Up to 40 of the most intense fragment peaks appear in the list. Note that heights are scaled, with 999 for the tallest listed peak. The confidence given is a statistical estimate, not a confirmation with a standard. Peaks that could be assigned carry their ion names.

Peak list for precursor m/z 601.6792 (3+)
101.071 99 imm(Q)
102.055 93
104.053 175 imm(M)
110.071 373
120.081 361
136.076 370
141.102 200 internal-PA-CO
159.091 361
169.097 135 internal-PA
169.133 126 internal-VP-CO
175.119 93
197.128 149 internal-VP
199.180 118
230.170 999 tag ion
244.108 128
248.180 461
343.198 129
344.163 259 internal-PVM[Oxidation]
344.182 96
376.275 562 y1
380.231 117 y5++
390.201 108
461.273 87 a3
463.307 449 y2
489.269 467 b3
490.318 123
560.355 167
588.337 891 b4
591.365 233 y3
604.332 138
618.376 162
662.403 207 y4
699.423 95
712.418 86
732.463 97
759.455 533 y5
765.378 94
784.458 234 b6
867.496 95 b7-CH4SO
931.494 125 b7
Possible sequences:
  [TMT6plex]-MGAVPVM[Oxidation]IPAQSK[TMT6plex] 99%
Mods: a TMT 6/10/11-plex tag on the N-terminus, oxidation on M7 and a TMT 6/10/11-plex tag on K13; Chemical formula: C74[13C]8H141N17[15N]2O21S2; Explained intensity: 63%; Backbone bonds with an ion: 9 of 12; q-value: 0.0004; Protein: Coxsackievirus and adenovirus receptor homolog (Cxadr, P97792); Organism: Mus musculus; Precursor neutral mass: 1802.016 Da; Residues whose order the peaks leave open: M1-A3, P5-V6

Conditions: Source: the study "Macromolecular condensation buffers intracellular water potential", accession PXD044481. organism=Mus musculus. Conditions of this sample: material: primary lung fibroblasts; tmt channels: control, hypoosmotic, hyperosmotic, low temperature, high temperature (duplicates) mixed in one run. The digesting enzyme was trypsin. Instrument used: Q Exactive. Fragmentation used: HCD.